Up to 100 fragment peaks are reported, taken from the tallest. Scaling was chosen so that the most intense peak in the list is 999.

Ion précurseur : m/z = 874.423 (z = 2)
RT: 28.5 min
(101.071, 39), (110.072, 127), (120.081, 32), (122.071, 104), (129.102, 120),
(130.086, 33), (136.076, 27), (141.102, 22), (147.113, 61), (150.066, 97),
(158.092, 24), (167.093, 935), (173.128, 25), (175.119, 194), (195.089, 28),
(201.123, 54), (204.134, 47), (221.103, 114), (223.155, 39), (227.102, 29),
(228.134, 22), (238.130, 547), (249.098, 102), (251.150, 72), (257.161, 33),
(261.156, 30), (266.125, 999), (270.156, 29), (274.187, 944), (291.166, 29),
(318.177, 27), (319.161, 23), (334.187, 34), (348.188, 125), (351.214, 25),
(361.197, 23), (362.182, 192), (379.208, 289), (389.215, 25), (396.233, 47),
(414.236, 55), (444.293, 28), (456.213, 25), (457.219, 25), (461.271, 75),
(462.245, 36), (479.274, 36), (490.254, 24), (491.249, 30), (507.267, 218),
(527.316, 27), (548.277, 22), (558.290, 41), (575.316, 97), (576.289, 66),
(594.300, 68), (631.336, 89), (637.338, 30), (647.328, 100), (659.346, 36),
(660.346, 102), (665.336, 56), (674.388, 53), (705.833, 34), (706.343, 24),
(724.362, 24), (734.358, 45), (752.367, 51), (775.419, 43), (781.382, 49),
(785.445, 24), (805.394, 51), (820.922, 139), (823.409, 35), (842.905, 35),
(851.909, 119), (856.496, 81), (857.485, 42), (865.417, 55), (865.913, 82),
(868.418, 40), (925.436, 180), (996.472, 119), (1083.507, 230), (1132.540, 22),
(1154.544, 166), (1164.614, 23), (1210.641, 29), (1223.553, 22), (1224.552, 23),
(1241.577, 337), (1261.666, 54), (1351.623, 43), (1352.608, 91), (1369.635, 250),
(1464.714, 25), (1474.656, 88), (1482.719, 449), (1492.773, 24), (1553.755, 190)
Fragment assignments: 266.125 is b2, 274.187 is y2, 167.093 is a1, 238.130 is a2, 1482.719 is y15, 1241.577 is y13, 379.208 is b3, 1369.635 is y14, 1083.507 is y11, 507.267 is b4, 175.119 is y1, 1553.755 is y16, 925.436 is y9, 1154.544 is y12, 110.072 is immonium H, 996.472 is y10, 647.328 is b6-H2O, 1352.608 is y14-NH3, 1474.656 is b15, 865.913 is precursor-NH3^2, 594.300 is b5, 576.289 is b5-H2O, 665.336 is b6, 865.417 is precursor-H2O^2, 805.394 is b8-H2O, 752.367 is b7, 781.382 is y7, 734.358 is b7-H2O, 1351.623 is y14-H2O, 868.418 is y8, 101.071 is immonium Q, 479.274 is a4, 823.409 is b8, 257.161 is y2-NH3, 120.081 is immonium F, 637.338 is a6, 195.089 is b1, 351.214 is a3, 1464.714 is y15-H2O, 389.215 is y3, 158.092 is y1-NH3, 724.362 is y6, 361.197 is b3-H2O, 1224.552 is y13-NH3
Peptide call: [Carbamidomethyl]-HALQSASAGSGSFTDVR
Chance of being right: 50%
Alternatives: H[Carbamidomethyl]ALQSASAGSGSFTDVR (prob. 40%)
Localization is not certain.
Source protein: Fibronectin (Fn1, P11276)
Location: 274-290
Protein's organism: Mus musculus
Observed mass: 1746.831 Da

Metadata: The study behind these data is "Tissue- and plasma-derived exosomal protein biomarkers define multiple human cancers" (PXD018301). The study covers Homo sapiens and Mus musculus. The protease here was trypsin. Method used for fragmentation: HCD.